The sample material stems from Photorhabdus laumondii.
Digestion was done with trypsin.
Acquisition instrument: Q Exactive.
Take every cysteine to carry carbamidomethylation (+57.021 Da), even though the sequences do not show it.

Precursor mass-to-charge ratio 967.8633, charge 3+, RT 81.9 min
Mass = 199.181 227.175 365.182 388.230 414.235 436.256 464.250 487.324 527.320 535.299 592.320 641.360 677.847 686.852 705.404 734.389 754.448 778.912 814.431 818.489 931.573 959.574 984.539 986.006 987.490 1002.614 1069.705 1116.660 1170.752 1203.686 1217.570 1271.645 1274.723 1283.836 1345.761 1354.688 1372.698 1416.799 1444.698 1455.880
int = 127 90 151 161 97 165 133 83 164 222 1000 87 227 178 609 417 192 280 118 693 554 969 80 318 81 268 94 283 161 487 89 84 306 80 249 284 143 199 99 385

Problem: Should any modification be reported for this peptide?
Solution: No, there is none to report.

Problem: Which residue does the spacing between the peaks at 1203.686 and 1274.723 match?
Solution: The step is 71.037; alanine (A) has residue mass 71.037 and matches it.

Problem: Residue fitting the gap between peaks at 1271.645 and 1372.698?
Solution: The two peaks differ by 101.053; this matches threonine (T), residue mass 101.048.

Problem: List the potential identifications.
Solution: IIGSGVGGITETDATLAAASNAIILGFNVR 99%

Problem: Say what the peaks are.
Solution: a2+ = 199.181, b2+ = 227.175, y3+ = 388.230, b6+ = 527.320, y4+ = 535.299, y5+ = 592.320, b8+ = 641.360, y6+ = 705.404, b9+ = 754.448, y7+ = 818.489, y8+ = 931.573, b11+ = 984.539, y9+ = 1002.614, y10+ = 1116.660, y11+ = 1203.686, b14+ = 1271.645, y12+ = 1274.723, y13+ = 1345.761, b15-H2O+ = 1354.688, b15+ = 1372.698, y14+ = 1416.799
Likely also present: QPVGVGDLTSGLLLVNLLK, charge 2, m/z 968.58; its peaks: y4+ = 487.324, y10+ = 1069.705, y11+ = 1170.752, y12+ = 1283.836, y14+ = 1455.880